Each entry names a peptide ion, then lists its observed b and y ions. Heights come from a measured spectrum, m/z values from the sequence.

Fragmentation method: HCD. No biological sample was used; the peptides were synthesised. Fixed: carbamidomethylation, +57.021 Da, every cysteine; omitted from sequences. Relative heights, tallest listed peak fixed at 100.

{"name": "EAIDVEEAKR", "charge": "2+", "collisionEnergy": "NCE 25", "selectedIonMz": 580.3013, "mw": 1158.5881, "data": [[175.119, 14, "y1"], [201.087, 42, "b2"], [303.214, 4, "y2"], [314.171, 10, "b3"], [316.672, 1, "y5++"], [366.206, 17, "y6++"], [374.251, 11, "y3"], [423.719, 23, "y7++"], [429.198, 16, "b4"], [480.261, 78, "y8++"], [503.294, 20, "y4"], [515.780, 25, "y9++"], [528.266, 7, "b5"], [632.336, 68, "y5"], [657.309, 3, "b6"], [731.405, 44, "y6"], [786.352, 2, "b7"], [846.432, 100, "y7"], [857.389, 2, "b8"], [959.516, 28, "y8"], [985.484, 1, "b9"], [1030.553, 1, "y9"]]}

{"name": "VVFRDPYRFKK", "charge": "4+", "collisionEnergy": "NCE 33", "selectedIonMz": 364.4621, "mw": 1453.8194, "data": [[147.113, 100, "y1"], [199.144, 6, "b2"], [275.208, 18, "y2"], [419.568, 13, "y9+++"], [419.750, 54, "y6++"], [452.591, 14, "y10+++"], [517.283, 8, "b8++"], [578.377, 15, "y4"], [628.849, 24, "y9++"], [741.441, 44, "y5"], [838.493, 14, "y6"]]}

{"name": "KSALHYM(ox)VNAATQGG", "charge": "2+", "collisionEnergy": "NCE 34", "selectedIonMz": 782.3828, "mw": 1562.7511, "data": [[133.061, 13, "y2"], [261.119, 53, "y3"], [362.167, 29, "y4"], [400.255, 23, "b4"], [424.210, 16, "b7++"], [473.744, 18, "b8++"], [530.766, 68, "b9++"], [537.314, 66, "b5"], [566.284, 100, "b10++"], [601.803, 34, "b11++"], [652.327, 19, "b12++"], [700.378, 43, "b6"], [847.413, 20, "b7"], [946.482, 24, "b8"], [1060.524, 20, "b9"], [1131.562, 27, "b10"], [1202.599, 44, "b11"], [1303.646, 15, "b12"]]}

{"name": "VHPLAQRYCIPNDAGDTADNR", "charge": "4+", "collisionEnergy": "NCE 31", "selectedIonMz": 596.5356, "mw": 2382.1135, "data": [[175.119, 6, "y1"], [237.135, 100, "b2"], [268.161, 2, "b7+++"], [288.640, 7, "y5++"], [289.162, 39, "y2"], [334.187, 1, "b3"], [404.189, 25, "y3"], [447.271, 1, "b4"], [475.226, 39, "y4"], [483.269, 2, "b8++"], [518.309, 1, "b5"], [522.261, 5, "b13+++"], [563.285, 28, "b9++"], [576.274, 48, "y5"], [619.827, 46, "b10++"], [668.353, 2, "b11++"], [691.301, 16, "y6"], [725.375, 7, "b12++"], [748.322, 62, "y7"], [782.888, 25, "b13++"], [818.407, 2, "b14++"], [819.359, 5, "y8"], [846.917, 3, "b15++"], [904.431, 4, "b16++"], [934.386, 2, "y9"], [1125.562, 2, "b9"], [1238.646, 6, "b10"]]}

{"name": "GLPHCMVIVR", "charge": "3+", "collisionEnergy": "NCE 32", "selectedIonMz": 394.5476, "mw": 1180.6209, "data": [[171.113, 17, "b2"], [175.119, 36, "y1"], [274.187, 15, "y2"], [387.271, 33, "y3"], [457.739, 70, "y7++"], [486.340, 16, "y4"], [506.265, 20, "y8++"], [565.255, 2, "b5"], [617.380, 33, "y5"], [777.411, 100, "y6"], [914.470, 12, "y7"]]}

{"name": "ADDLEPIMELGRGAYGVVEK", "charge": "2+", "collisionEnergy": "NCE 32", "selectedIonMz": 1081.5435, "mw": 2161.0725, "data": [[147.113, 18, "y1"], [276.155, 27, "y2"], [302.098, 71, "b3"], [375.224, 34, "y3"], [415.182, 22, "b4"], [544.225, 22, "b5"], [694.377, 10, "y6"], [809.935, 100, "y15++"], [874.456, 19, "y16++"], [930.998, 8, "y17++"], [988.512, 21, "y18++"], [1035.558, 11, "y10"], [1148.642, 9, "y11"], [1408.725, 11, "y13"], [1618.862, 38, "y15"]]}

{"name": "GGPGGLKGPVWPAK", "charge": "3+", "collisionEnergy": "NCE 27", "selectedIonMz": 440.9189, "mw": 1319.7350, "data": [[115.050, 9, "b2"], [147.113, 13, "y1"], [158.105, 1, "y3++"], [212.103, 6, "b3"], [218.150, 4, "y2"], [251.145, 2, "y4++"], [269.124, 4, "b4"], [312.677, 1, "b8++"], [315.203, 35, "y3"], [326.146, 2, "b5"], [349.205, 8, "y6++"], [361.203, 2, "b9++"], [377.716, 6, "y7++"], [439.230, 2, "b6"], [441.763, 8, "y8++"], [498.305, 2, "y9++"], [501.282, 20, "y4"], [503.777, 1, "b11++"], [526.816, 18, "y10++"], [555.327, 100, "y11++"], [567.325, 1, "b7"], [600.350, 6, "y5"], [603.853, 37, "y12++"], [624.346, 5, "b8"], [632.364, 1, "y13++"], [697.403, 6, "y6"], [754.425, 19, "y7"], [820.468, 4, "b10"], [882.520, 3, "y8"], [1006.547, 1, "b11"]]}

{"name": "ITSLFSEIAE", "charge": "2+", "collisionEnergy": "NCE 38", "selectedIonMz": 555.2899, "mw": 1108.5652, "data": [[148.060, 100, "y1"], [215.139, 12, "b2"], [219.098, 62, "y2"], [302.171, 9, "b3"], [415.255, 6, "b4"], [562.324, 5, "b5"]]}

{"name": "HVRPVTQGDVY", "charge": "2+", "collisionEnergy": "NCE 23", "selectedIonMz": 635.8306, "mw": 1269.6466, "data": [[182.081, 5, "y1"], [237.135, 7, "b2"], [281.150, 5, "y2"], [393.236, 5, "b3"], [409.735, 3, "b7++"], [438.246, 1, "b8++"], [453.198, 1, "y4"], [495.759, 59, "b9++"], [545.294, 100, "b10++"], [581.257, 1, "y5"], [589.357, 4, "b5"], [682.304, 2, "y6"], [690.405, 2, "b6"], [818.463, 4, "b7"], [875.485, 2, "b8"], [878.425, 4, "y8"], [990.512, 14, "b9"], [1034.526, 8, "y9"], [1089.580, 6, "b10"], [1133.595, 3, "y10"]]}

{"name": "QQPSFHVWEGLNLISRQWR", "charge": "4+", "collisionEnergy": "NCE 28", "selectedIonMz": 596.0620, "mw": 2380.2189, "data": [[175.119, 7, "y1"], [257.124, 10, "b2"], [536.804, 4, "y8++"], [570.267, 2, "b9++"], [598.657, 5, "y14+++"], [621.857, 11, "y10++"], [647.680, 7, "y15+++"], [676.690, 9, "y16+++"], [686.378, 15, "y11++"], [709.041, 100, "y17+++"], [751.727, 25, "y18+++"], [779.418, 37, "y12++"], [828.952, 10, "y13++"], [897.482, 4, "y14++"]]}